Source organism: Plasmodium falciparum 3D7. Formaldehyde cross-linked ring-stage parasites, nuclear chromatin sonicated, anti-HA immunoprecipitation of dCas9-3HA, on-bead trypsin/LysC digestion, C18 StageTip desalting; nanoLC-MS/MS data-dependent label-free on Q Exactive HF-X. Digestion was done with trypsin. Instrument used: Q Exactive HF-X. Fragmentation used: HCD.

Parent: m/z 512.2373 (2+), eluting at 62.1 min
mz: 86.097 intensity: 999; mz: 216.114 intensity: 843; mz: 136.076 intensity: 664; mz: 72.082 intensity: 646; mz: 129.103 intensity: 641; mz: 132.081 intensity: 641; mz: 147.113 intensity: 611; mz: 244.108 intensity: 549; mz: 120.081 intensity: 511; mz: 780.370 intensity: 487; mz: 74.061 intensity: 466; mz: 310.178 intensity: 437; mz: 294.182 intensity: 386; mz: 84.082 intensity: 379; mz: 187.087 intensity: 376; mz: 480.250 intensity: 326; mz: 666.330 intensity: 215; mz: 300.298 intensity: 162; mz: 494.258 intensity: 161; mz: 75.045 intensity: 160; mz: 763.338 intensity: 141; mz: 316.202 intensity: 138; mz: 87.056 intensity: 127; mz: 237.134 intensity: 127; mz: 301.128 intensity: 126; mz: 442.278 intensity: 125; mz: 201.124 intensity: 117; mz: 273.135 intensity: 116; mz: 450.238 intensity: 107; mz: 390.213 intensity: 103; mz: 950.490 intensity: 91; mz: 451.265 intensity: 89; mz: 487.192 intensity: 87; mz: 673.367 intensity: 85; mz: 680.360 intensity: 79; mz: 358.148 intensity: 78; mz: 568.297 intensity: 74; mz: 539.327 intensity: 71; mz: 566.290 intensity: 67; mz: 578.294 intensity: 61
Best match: GWNWGEFK
Reliability: high, 99%
Modifications: none | Elemental formula: C50H62N12O12 | Calculated monoisotopic mass: 1022.4610 Da | Mass error: -0.9 ppm | Matched intensity: 46% | Bonds covered: 5 of 7 | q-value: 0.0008 | From protein: FACT complex subunit SSRP1 (PF3D7_1441400, Q8IL56) | Residues: 117-124 | Protein's organism: Plasmodium falciparum | Observed mass: 1022.460 Da
Ions assigned: 84.08: imm K-17, 87.06: imm N, 120.08: imm F, 129.10: y1-18, 147.11: y1, 216.11: a2, 244.11: b2, 294.18: y2, 358.15: b3, 480.25: y4, 487.19: internal-NWGE, 666.33: y5, 763.34: y6-17, 780.37: y6